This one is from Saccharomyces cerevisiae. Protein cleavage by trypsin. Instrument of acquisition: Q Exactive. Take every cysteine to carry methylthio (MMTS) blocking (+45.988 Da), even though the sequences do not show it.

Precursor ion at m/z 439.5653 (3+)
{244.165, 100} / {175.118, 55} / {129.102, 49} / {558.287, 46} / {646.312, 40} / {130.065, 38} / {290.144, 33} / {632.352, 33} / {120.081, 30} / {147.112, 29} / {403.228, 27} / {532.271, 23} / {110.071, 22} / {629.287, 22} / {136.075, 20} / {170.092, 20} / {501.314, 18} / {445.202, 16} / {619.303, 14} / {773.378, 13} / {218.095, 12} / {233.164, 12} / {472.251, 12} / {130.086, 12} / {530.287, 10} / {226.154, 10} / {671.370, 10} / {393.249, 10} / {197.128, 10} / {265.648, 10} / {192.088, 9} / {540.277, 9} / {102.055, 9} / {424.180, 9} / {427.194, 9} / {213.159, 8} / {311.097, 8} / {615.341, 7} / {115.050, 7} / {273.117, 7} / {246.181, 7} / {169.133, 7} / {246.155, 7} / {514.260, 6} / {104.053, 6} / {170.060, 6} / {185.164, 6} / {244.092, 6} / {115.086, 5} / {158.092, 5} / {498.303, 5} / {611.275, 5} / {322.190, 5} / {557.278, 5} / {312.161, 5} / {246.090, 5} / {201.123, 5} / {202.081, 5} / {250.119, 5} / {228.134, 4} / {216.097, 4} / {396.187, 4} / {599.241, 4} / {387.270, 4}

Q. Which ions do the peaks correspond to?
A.
ion	m/z
y1	175.12
y2	290.14
y3	403.23
y4	532.27
y5	646.31
b2	115.05
b3	202.08
b5	445.20
b6	558.29
b7	671.37
y1-NH3	158.09
y2-NH3	273.12
y4-H2O	514.26
y5-NH3	629.29
b4-H2O	312.16
b5-H2O	427.19
b6-H2O	540.28
Imm-E	102.06

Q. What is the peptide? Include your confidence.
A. GGSKDILNEIDR
Estimated probability: 0.99
Other contenders: n/a